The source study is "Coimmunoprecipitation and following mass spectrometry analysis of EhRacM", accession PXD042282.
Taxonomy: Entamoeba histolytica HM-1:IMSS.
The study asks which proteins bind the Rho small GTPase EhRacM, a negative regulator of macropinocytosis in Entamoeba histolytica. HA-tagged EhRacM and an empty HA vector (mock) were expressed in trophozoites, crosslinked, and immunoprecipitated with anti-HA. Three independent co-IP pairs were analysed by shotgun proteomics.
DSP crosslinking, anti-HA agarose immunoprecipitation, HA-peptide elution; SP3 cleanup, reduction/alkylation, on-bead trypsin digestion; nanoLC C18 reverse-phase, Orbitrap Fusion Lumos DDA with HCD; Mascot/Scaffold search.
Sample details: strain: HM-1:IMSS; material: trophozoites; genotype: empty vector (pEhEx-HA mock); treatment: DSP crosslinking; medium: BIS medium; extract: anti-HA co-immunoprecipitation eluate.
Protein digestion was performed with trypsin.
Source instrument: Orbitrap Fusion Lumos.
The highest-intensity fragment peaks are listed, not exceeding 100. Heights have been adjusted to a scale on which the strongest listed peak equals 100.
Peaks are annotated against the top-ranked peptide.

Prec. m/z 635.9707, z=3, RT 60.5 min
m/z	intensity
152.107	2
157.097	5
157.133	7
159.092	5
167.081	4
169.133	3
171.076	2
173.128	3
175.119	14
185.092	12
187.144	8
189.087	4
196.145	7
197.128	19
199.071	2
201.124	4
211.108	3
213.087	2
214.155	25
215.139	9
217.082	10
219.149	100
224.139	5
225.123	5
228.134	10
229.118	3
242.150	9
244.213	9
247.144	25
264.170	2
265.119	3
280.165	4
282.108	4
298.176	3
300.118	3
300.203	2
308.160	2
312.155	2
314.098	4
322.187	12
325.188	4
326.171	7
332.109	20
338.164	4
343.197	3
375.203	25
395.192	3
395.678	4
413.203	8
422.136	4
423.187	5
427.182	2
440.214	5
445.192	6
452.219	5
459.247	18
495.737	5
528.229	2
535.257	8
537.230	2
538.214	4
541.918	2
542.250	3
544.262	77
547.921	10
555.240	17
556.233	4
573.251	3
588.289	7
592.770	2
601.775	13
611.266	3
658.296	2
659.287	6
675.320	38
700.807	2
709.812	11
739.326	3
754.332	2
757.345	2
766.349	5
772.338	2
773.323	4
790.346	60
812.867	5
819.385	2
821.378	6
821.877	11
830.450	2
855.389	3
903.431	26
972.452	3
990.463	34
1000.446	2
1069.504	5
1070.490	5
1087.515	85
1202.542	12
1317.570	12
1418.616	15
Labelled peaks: 175.119 y1, 322.187 y2, 459.247 y3, 588.289 y4, 675.320 y5, 338.164 y5^2+, 790.346 y6, 395.678 y6^2+, 903.431 y7, 452.219 y7^2+, 990.463 y8, 495.737 y8^2+, 1087.515 y9, 544.262 y9^2+, 1202.542 y10, 601.775 y10^2+, 1317.570 y11, 659.287 y11^2+, 1418.616 y12, 709.812 y12^2+, 766.349 y13^2+, 247.144 b2, 375.203 b3, 819.385 b7, 658.296 y5-17, 772.338 y6-18, 773.323 y6-17, 972.452 y8-18, 1069.504 y9-18, 1070.490 y9-17, 535.257 y9-18^2+, 592.770 y10-18^2+, 700.807 y12-18^2+, 757.345 y13-18^2+, 821.378 y14-18^2+, 821.877 y14-17^2+, 219.149 a2, 157.097 internal-PS-28, 167.081 internal-PS-18, 173.128 internal-SL-28, 185.092 internal-PS, 187.144 internal-LT-28, 189.087 internal-TD-28, 197.128 internal-LT-18, 199.071 internal-TD-18, 201.124 internal-SL, 213.087 internal-DP, 214.155 internal-QL-28, 215.139 internal-LT, 217.082 internal-TD, 228.134 internal-VQ, 229.118 internal-LD, 242.150 internal-QL, 280.165 internal-PSL-18, 282.108 internal-DPS-18, 298.176 internal-PSL, 300.118 internal-DPS, 314.098 internal-TDD-18, 325.188 internal-QLT-18, 332.109 internal-TDD, 343.197 internal-QLT, 413.203 internal-DPSL, 445.192 internal-LTDD
Plausible peptides: {"FVQLTDDPSLDSEHFR": "confident"}
PTMs: none | Intensity explained: 85% | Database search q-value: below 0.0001 | Measured neutral mass: 1904.890 Da